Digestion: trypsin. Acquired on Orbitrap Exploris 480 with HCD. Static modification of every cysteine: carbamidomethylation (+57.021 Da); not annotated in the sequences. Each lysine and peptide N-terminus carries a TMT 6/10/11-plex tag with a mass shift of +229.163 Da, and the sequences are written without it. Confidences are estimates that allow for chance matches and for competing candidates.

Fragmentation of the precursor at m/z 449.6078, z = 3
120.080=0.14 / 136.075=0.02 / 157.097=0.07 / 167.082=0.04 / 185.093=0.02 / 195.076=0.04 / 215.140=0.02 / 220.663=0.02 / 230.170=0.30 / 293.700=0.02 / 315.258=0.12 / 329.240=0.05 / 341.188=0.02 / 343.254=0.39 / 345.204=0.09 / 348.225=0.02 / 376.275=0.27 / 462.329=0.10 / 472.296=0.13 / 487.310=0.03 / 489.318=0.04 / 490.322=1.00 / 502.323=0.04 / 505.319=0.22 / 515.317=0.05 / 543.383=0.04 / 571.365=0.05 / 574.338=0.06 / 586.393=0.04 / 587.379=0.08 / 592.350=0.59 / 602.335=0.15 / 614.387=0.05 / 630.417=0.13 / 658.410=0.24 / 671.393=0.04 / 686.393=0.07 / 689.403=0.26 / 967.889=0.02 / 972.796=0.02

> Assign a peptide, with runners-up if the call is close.
LFPAPSEK
Confidence: confident, 99%

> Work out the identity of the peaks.
immonium F (120.080), internal-PS-CO (157.097), internal-PS-H2O (167.082), internal-PS (185.093), intact tag (230.170), a1 (315.258), b1 (343.254), y4²⁺ (345.204), y1 (376.275), a2 (462.329), y2-H2O (487.310), b2 (490.322), y2 (505.319), y3-H2O (574.338), b3 (587.379), y3 (592.350), a4 (630.417), b4 (658.410), y4-H2O (671.393), y4 (689.403)